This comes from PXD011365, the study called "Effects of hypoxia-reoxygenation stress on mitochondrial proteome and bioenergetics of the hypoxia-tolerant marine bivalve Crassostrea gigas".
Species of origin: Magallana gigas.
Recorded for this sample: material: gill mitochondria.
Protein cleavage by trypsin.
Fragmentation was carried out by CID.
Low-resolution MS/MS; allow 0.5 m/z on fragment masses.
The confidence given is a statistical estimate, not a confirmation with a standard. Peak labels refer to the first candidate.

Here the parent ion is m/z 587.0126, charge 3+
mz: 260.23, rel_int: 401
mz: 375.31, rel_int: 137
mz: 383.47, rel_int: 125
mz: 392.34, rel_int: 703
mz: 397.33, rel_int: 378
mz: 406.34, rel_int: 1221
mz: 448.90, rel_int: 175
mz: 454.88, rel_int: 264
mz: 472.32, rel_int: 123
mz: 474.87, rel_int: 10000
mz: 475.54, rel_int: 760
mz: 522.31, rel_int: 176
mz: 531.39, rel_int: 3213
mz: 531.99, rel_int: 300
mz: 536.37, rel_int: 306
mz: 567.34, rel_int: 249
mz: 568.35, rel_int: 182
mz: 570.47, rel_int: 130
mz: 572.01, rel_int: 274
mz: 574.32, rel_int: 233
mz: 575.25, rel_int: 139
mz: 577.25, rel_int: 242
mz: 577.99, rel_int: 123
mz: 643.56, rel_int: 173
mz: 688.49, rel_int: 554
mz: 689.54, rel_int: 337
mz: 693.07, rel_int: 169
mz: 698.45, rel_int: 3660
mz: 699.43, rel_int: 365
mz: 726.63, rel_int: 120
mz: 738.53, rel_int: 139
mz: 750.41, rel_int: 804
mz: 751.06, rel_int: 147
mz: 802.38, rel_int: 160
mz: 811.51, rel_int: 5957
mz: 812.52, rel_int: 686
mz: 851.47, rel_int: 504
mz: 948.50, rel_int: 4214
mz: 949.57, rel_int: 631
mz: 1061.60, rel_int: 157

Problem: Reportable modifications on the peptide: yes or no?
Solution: No, there is none to report.

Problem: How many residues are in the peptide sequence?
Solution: The peptide is 15 residues long.

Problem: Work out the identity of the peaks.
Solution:
- y2, 260.23
- y6, 688.49
- y7, 851.47
- y8, 948.50
- y8 2+, 474.87
- y9, 1061.60
- y9 2+, 531.39
- b4, 472.32
- b6, 698.45
- b7, 811.51
- b7 2+, 406.34
- b8 2+, 454.88
- b9 2+, 536.37
- b5-H2O, 567.34
- b7-H2O 2+, 397.33
- b13 2+ or y13-H2O 2+, 750.41
- b6 isotope, 699.43
- b7 isotope, 812.52
- y8 isotope, 949.57

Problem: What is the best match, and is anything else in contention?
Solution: IKETLILPYVDVDLK
Est. probability: 99%
Alternative assignments: none

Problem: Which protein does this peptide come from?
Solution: Isocitrate dehydrogenase [NADP] (Q5QGY7), residues 68 to 82; it is shared, with other genes numbering 3.

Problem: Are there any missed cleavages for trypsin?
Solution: Missed after K2; count 1.

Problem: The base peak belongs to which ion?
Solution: m/z 474.87 is assigned as y8 2+, that is, the last 8 residues (PYVDVDLK), charge 2+.

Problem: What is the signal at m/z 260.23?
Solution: For m/z 260.23, the assignment is y2: the last 2 residues (LK), charge 1+.